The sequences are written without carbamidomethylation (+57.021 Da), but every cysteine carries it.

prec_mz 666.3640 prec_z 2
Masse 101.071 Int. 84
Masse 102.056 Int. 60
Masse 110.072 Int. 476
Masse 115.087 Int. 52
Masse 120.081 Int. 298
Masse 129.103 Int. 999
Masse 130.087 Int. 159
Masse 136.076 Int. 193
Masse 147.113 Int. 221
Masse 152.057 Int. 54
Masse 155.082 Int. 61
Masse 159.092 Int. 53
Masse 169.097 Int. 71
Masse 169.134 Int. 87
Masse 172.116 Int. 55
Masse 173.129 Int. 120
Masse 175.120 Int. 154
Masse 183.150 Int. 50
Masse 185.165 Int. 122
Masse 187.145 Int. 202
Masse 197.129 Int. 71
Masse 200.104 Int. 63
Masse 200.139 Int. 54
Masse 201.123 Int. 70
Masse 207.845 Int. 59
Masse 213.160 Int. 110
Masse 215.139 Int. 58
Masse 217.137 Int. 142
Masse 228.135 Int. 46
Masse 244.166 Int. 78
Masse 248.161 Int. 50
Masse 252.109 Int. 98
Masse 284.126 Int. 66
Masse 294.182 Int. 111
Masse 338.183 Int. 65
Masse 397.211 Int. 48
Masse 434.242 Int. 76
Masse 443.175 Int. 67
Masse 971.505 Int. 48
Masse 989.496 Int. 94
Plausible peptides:
#1 TLKPDTEIWTK (prob. 0.99)
Modifications: none | Formula: C61H98N14O19 | Mass error: +0.1 ppm | Explained intensity: 40% | Cleavages seen: 5 of 10 | Protein match: DUF636 domain-containing protein (NCU01424, Q1K6L7) | Neutral mass: 1330.713 Da
Ion assignments: 102.06 (imm E), 129.10 (y1-H2O), 130.09 (y1-NH3), 147.11 (y1), 159.09 (imm W), 187.15 (a2), 197.13 (b2-H2O), 215.14 (b2), 248.16 (y2), 434.24 (y3), 989.50 (y8)

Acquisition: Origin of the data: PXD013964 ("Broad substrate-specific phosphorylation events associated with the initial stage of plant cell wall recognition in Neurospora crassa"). The sample comes from Neurospora crassa. The enzyme used for digestion was trypsin. The spectra were recorded on Q Exactive.